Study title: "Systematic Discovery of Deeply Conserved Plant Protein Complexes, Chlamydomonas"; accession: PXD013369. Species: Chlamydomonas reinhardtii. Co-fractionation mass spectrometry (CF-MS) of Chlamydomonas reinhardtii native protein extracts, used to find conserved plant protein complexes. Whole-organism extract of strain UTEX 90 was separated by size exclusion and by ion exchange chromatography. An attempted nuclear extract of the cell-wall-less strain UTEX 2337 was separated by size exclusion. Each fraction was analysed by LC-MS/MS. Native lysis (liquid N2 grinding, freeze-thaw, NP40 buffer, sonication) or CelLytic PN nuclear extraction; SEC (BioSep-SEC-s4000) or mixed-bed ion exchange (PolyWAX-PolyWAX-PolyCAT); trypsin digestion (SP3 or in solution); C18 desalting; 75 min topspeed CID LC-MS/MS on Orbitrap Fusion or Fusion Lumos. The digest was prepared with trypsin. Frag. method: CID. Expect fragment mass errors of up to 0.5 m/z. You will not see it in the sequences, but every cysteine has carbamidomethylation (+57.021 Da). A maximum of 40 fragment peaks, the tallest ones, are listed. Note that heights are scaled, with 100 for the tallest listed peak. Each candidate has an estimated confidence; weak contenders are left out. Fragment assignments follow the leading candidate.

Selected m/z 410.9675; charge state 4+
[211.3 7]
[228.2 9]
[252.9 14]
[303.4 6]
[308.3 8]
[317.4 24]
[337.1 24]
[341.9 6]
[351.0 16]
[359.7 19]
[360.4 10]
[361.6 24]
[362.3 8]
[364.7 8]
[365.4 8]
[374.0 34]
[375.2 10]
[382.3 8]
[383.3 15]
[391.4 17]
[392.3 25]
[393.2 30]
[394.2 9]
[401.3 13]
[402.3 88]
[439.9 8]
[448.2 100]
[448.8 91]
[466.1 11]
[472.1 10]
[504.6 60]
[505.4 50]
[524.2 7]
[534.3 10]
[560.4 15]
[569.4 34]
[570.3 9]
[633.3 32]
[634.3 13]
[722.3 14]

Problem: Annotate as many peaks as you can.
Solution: 211.3 b2-NH3, 228.2 b2, 252.9 b4 2+, 317.4 b5 2+, 337.1 y8 3+, 364.7 b6-H2O 2+, 374.0 b6 2+, 391.4 y6 2+, 448.2 y7 2+, 472.1 y11 3+, 504.6 y8 2+, 524.2 y12 3+, 569.4 y9 2+, 633.3 b5, 634.3 b5 isotope

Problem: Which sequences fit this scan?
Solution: ARFEELNMDLFKK, probability 99%

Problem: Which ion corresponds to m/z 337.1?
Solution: The m/z 337.1 peak is y8 3+, meaning the last 8 residues (LNMDLFKK), charge 3+.